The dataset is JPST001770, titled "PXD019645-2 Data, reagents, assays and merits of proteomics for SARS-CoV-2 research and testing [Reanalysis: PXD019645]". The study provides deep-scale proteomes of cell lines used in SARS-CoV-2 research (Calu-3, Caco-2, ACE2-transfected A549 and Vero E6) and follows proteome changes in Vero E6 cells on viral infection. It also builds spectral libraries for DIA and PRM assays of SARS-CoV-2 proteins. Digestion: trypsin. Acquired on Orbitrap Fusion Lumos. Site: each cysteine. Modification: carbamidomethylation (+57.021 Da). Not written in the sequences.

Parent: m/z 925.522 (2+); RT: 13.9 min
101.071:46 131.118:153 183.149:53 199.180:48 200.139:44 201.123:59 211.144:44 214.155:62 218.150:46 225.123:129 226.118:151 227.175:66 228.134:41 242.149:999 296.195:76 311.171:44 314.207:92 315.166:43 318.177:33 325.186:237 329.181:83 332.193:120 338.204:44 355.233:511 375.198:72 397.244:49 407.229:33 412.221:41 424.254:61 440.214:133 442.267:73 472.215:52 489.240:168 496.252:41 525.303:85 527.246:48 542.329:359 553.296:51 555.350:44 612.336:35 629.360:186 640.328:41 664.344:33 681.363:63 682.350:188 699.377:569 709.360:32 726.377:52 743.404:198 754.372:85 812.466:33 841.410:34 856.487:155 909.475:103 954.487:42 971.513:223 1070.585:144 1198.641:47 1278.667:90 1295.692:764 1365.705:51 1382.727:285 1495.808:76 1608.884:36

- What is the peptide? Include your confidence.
  LQLLSPQVDINSPINAK - high

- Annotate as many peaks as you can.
  Q immonium at 101.071; internal PI-28 at 183.149; internal LL-28 at 199.180; y2-18 at 200.139; y2-17 at 201.123; internal PI at 211.144; a2 at 214.155; y2 at 218.150; b2-17 at 225.123; internal PQ at 226.118; internal LL at 227.175; internal QV at 228.134; b2 at 242.149; internal LLS-18 at 296.195; internal LLS at 314.207; y3-17 at 315.166; internal PQV at 325.186; y3 at 332.193; b3-17 at 338.204; b3 at 355.233; internal SPQV at 412.221; internal PQVD at 440.214; internal QLLS at 442.267; y5-17 at 525.303; y5 at 542.329; internal PQVDI at 553.296; b5 at 555.350; y6-17 at 612.336; y6 at 629.360; y7-17 at 726.377; y7 at 743.404; y8 at 856.487; y9-17 at 954.487; y9 at 971.513; y10 at 1070.585; y11 at 1198.641; y12-17 at 1278.667; y12 at 1295.692; y13-17 at 1365.705; y13 at 1382.727; y14 at 1495.808; y15 at 1608.884

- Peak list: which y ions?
  y2, y3, y5, y6, y7, y8, y9, y10, y11, y12, y13, y14 and y15.